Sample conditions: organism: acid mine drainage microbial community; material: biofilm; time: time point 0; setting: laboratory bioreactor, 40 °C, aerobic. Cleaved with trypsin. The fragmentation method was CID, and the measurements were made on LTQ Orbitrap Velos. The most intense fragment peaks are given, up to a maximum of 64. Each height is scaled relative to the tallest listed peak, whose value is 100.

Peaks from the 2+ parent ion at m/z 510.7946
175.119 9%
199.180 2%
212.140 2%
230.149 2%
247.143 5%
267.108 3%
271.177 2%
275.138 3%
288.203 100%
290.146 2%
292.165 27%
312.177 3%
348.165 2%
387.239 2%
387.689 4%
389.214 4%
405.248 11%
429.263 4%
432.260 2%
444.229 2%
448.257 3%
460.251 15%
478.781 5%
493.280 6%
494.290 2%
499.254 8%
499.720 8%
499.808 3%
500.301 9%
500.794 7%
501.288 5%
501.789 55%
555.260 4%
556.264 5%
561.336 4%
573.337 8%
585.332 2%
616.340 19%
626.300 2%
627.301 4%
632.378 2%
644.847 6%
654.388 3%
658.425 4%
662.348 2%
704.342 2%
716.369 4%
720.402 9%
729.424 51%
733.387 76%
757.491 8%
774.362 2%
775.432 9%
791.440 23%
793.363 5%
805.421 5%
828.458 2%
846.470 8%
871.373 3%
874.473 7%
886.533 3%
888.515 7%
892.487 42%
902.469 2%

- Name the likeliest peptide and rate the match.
  KTAFIAVDR
Assignment confidence: 99%

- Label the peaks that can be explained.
  m/z 175.119: y1+
m/z 212.140: b2-H2O+
m/z 230.149: b2+
m/z 290.146: y2+
m/z 389.214: y3+
m/z 448.257: b4+
m/z 460.251: y4+
m/z 501.789: precursor-H2O++
m/z 561.336: b5+
m/z 573.337: y5+
m/z 632.378: b6+
m/z 720.402: y6+
m/z 791.440: y7+
m/z 828.458: b8-H2O+
m/z 846.470: b8+
m/z 874.473: y8-H2O+
m/z 892.487: y8+

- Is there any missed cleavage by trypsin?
  No cut occurred after K1, so the count is 1.

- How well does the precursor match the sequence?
  Referenced to the computed m/z of 510.7955, the error is -1.7 ppm.